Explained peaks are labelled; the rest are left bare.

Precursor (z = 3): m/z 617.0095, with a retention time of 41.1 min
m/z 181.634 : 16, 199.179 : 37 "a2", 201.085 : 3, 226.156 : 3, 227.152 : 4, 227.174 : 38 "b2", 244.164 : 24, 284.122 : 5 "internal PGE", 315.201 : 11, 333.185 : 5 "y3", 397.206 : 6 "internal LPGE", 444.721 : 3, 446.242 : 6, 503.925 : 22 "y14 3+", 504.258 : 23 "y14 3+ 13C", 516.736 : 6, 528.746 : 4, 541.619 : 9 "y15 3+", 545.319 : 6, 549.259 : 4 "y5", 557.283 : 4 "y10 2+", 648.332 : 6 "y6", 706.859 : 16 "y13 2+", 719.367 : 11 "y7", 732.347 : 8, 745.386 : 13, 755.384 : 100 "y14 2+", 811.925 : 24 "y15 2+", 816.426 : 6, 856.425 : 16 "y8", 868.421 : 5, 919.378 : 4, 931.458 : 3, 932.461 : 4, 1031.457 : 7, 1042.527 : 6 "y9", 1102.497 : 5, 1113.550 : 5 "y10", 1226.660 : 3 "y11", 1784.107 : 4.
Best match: LILPGELAK[Carboxymethyl]HAVSEGTR, fair
Neutral mass: 1848.007 Da

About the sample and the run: The sample was sourced from Saccharomyces cerevisiae. The sample: strain: BY4741; material: isolated vacuoles; genotype: vps35 deletion; time: stationary phase. Enzyme used for proteolysis: trypsin. Instrument used: Orbitrap Eclipse. Fragmentation used: HCD.